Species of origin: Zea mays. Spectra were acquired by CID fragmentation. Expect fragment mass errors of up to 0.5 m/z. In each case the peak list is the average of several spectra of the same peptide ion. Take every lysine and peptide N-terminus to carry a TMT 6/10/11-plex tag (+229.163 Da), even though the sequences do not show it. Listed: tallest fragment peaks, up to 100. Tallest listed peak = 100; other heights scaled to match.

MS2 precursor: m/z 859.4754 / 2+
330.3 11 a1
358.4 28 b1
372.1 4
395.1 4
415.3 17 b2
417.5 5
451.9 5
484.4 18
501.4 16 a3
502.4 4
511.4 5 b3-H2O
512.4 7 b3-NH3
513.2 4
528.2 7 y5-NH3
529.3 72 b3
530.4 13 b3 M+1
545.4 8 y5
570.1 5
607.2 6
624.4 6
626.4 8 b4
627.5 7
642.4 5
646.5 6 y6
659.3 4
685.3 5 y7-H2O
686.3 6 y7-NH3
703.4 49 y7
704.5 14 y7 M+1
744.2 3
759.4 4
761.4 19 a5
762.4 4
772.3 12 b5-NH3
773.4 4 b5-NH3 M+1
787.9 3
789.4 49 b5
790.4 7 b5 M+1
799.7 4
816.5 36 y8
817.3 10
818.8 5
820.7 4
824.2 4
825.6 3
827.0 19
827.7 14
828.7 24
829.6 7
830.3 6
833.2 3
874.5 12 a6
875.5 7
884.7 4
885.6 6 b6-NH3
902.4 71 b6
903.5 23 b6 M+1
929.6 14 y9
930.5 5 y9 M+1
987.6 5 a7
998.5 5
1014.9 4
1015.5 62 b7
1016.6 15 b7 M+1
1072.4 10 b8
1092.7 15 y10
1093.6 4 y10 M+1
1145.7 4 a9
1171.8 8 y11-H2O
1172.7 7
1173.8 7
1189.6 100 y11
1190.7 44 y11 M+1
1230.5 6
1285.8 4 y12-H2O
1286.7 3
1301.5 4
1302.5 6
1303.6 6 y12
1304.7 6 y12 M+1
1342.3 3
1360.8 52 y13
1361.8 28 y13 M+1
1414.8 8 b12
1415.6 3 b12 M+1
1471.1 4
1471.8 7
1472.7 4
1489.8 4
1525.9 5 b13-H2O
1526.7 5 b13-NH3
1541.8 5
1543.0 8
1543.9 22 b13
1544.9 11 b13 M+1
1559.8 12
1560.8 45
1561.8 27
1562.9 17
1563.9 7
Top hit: QGNPYLIGTGALER, secure
PTMs: only the fixed ones; Chemical formula: C73[13C]4H125N20[15N]O23; Calculated mass: 1716.9362 Da; Matched intensity: 71%; Bonds covered: 11 of 13